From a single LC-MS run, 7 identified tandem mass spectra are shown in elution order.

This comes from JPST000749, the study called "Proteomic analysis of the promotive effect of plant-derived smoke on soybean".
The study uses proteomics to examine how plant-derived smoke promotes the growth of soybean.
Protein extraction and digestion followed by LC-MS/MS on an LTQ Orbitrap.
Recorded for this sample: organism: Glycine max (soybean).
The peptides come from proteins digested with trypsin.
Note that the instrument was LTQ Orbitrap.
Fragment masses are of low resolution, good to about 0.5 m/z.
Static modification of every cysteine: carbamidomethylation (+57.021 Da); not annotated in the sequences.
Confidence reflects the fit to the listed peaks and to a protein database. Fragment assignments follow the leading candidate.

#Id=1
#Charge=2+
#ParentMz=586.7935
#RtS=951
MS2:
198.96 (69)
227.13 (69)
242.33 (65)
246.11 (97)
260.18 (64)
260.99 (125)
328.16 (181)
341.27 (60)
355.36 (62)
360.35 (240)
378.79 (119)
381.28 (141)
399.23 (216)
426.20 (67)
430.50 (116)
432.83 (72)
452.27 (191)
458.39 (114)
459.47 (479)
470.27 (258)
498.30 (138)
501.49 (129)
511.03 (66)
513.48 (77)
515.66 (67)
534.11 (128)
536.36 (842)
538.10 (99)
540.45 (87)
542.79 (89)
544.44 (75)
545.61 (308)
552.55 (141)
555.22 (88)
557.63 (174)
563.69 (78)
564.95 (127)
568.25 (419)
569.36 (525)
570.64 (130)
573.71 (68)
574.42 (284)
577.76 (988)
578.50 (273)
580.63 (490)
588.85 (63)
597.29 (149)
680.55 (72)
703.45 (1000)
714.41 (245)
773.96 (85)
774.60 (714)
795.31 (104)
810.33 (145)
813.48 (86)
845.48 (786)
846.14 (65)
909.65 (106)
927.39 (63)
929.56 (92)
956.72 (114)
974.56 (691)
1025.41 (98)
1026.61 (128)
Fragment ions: 328.16: b3, 360.35: y3, 381.28: b4-H2O, 399.23: b4, 452.27: b5-H2O, 459.47: y4, 470.27: b5, 536.36: y10^2, 574.42: y5, 577.76: precursor-H2O^2, 703.45: y6, 714.41: b7, 774.60: y7, 813.48: b8, 845.48: y8, 927.39: b9, 974.56: y9, 1026.61: b10
Candidates:
1. TPEAAEDVNVK (firm, 99%)
Mods: none; Monoisotopic mass: 1171.5721 Da; Cleavages seen: 10 of 10; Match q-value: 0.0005; Observed mass: 1171.572 Da; Stretches of unproven order: none

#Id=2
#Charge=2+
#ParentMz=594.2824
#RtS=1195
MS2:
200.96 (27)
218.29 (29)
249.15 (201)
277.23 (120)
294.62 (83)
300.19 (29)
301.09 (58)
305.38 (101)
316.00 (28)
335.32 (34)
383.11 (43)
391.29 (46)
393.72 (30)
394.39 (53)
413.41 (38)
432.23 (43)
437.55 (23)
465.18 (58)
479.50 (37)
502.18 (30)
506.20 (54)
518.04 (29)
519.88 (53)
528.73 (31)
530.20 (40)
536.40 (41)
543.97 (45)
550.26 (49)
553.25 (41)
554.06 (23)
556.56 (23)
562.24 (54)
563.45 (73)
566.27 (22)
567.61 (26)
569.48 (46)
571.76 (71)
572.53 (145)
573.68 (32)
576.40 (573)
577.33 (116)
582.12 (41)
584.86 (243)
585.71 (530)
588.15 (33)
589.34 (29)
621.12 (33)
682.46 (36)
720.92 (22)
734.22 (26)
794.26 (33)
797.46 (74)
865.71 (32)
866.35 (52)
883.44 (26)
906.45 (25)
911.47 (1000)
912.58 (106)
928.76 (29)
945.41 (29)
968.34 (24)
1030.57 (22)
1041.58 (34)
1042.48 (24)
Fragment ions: 218.29: y2, 249.15: a2, 277.23: b2, 305.38: y3, 391.29: b3, 506.20: b4, 585.71: precursor-H2O^2, 682.46: y6, 797.46: y7, 866.35: b7-NH3, 883.44: b7, 911.47: y8, 912.58: y8 isotope, 1041.58: b9, 1042.48: b9 isotope
Candidates:
1. YINDDYVSAK (firm, 99%)
Mods: none; Monoisotopic mass: 1186.5506 Da; Cleavages seen: 6 of 9; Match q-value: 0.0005; Observed mass: 1186.550 Da; Stretches of unproven order: Y1-I2, D5-V7

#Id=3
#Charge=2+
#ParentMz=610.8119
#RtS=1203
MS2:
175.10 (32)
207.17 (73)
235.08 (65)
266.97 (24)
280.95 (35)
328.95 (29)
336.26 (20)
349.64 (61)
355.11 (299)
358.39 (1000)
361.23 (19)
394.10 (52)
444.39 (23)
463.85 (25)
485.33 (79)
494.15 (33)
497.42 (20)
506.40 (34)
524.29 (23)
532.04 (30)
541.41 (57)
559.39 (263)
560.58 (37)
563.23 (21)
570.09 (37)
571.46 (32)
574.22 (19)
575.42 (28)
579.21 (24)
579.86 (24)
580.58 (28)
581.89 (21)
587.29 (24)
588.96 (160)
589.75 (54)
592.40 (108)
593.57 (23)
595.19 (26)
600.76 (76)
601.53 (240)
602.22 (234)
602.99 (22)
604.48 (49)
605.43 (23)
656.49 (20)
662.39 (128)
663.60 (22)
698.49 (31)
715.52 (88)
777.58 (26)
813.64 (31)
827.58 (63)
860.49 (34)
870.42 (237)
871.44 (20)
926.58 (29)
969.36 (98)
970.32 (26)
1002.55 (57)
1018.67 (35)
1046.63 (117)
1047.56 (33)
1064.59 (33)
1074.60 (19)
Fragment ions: 175.10: y1, 207.17: a2, 358.39: y5^2, 361.23: y2, 506.40: b5, 541.41: y4-H2O, 559.39: y4, 560.58: y4 isotope, 575.42: y9^2, 601.53: precursor-H2O^2, 662.39: b6, 698.49: y5-NH3, 715.52: y5, 860.49: b8, 870.42: y7-NH3, 871.44: y7-NH3 isotope, 1046.63: b9, 1047.56: b9 isotope
Candidates:
1. AYVGDRPTWR (firm, 99%)
Mods: none; Monoisotopic mass: 1219.6098 Da; Cleavages seen: 5 of 9; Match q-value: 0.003; Observed mass: 1219.609 Da; Stretches of unproven order: Y2-D5, P7-T8

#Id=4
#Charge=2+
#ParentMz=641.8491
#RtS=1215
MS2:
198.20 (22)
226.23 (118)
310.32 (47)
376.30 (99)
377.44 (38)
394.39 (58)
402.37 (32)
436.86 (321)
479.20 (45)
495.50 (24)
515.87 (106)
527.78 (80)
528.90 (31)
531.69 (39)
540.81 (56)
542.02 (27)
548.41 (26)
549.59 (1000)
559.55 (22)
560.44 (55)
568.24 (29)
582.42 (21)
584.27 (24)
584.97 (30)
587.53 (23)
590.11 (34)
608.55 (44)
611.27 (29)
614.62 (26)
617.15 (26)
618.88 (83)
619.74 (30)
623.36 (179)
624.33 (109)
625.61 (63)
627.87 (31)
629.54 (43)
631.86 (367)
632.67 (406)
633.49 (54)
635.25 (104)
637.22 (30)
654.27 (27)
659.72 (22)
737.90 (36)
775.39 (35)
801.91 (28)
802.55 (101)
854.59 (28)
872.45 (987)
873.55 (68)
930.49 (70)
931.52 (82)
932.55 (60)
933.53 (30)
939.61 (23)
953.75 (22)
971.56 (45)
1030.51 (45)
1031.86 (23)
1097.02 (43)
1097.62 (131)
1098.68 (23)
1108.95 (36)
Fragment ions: 402.37: y3, 436.86: y7^2, 549.59: y9^2, 632.67: precursor-H2O^2, 775.39: y6, 854.59: y7-H2O, 872.45: y7, 873.55: y7 isotope, 1097.62: y9, 1098.68: y9 isotope
Candidates:
1. GKPQPPFEQVR (good, 90%)
Mods: none; Monoisotopic mass: 1281.6830 Da; Cleavages seen: 4 of 10; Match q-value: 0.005; Observed mass: 1281.684 Da; Stretches of unproven order: G1-K2, P3-Q4, P6-E8, Q9-R11

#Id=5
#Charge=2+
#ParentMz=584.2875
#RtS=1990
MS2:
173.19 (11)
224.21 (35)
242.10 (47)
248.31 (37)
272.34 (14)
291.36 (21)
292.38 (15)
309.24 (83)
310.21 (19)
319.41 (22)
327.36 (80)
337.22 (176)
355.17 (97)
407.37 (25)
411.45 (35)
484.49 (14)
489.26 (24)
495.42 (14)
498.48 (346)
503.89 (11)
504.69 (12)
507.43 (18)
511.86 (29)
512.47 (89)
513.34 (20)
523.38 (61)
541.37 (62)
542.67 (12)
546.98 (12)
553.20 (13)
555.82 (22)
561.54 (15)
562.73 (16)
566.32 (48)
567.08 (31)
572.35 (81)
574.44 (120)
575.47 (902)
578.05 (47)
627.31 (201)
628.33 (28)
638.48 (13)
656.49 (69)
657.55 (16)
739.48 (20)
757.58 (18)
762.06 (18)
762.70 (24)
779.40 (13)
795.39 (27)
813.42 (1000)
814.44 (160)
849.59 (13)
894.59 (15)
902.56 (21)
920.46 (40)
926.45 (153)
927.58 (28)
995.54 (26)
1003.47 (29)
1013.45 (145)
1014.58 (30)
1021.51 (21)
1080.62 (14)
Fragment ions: 224.21: b3-H2O, 242.10: b3, 248.31: y2, 327.36: a4, 337.22: b4-H2O, 355.17: b4, 407.37: y6^2, 411.45: y3, 498.48: y8-H2O^2, 512.47: y4, 513.34: y4 isotope, 523.38: b5-H2O, 541.37: b5, 555.82: y9^2, 575.47: precursor-H2O^2, 627.31: y5, 656.49: b6, 657.55: b6 isotope, 739.48: b7-H2O, 795.39: y6-H2O, 813.42: y6, 814.44: y6 isotope, 902.56: b8-H2O, 920.46: b8, 926.45: y7, 927.58: y7 isotope, 995.54: y8-H2O, 1003.47: b9-H2O, 1013.45: y8, 1014.58: y8 isotope, 1021.51: b9
Candidates:
1. GPSIWDTYTK (firm, 99%)
Mods: none; Monoisotopic mass: 1166.5608 Da; Cleavages seen: 9 of 9; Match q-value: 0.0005; Observed mass: 1166.560 Da; Stretches of unproven order: none

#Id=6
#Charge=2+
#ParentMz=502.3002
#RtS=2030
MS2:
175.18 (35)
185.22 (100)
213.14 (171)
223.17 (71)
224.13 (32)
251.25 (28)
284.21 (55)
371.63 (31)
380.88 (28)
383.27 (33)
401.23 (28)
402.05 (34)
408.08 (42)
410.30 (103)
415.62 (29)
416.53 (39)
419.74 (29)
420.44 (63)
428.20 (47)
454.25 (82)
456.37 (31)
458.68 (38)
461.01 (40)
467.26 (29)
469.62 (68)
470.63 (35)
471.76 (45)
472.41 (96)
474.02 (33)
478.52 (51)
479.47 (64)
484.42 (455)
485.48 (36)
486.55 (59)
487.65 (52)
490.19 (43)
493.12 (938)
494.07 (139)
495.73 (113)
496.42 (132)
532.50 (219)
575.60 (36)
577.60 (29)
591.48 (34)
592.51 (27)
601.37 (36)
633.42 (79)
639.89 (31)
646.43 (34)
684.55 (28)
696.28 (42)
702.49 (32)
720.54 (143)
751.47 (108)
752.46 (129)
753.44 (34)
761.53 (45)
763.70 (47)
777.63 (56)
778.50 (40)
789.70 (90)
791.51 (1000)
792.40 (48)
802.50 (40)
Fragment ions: 175.18: y1, 185.22: a2, 213.14: b2, 284.21: b3, 454.25: b5-H2O, 472.41: b5, 493.12: precursor-H2O^2, 532.50: y4, 633.42: y5, 702.49: y6-H2O, 720.54: y6, 791.51: y7, 792.40: y7 isotope
Candidates:
1. LVASTPFIR (firm, 98%)
Mods: none; Monoisotopic mass: 1002.5862 Da; Cleavages seen: 5 of 8; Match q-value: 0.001; Observed mass: 1002.586 Da; Stretches of unproven order: L1-V2, P6-I8

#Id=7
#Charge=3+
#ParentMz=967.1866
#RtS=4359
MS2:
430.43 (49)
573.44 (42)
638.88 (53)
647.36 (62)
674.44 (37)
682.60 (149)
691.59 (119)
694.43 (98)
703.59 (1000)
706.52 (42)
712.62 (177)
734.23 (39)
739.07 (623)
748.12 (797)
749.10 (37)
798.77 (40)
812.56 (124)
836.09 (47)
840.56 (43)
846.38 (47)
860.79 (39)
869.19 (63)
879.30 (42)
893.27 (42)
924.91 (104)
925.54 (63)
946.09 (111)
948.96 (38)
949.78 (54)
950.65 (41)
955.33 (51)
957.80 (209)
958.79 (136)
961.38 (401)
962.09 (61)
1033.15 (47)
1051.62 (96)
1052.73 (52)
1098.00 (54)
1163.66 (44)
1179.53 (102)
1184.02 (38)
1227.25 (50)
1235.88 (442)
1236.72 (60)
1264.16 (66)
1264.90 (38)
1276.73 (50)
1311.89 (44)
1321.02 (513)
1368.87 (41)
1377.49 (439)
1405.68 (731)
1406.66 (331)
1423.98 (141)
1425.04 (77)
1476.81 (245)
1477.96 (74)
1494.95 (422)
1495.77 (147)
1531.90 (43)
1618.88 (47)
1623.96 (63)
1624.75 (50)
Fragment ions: 430.43: y4, 638.88: b12^2, 703.59: y12^2 or b13-H2O^2, 706.52: y6, 712.62: b13^2, 739.07: y13^2, 748.12: b14^2, 812.56: y14^2, 869.19: y15^2, 924.91: b17^2, 961.38: precursor-H2O^3, 1033.15: b19^2, 1051.62: y9, 1052.73: y9 isotope, 1163.66: b11, 1179.53: y10 or b21^2, 1235.88: b22^2, 1264.16: b23^2, 1276.73: b12, 1321.02: b24^2, 1377.49: b25^2, 1405.68: y12, 1406.66: y12 isotope, 1423.98: b13, 1425.04: b13 isotope, 1476.81: y13, 1477.96: y13 isotope, 1494.95: b14, 1495.77: b14 isotope, 1623.96: y14
Candidates:
1. LTALHGSIEQLLFAPEQTDEYIGLLK (firm, 99%)
Mods: none; Monoisotopic mass: 2898.5379 Da; Cleavages seen: 11 of 25; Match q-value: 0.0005; Observed mass: 2898.538 Da; Stretches of unproven order: L1-L11, P15-Q17, T18-D19, Y21-I22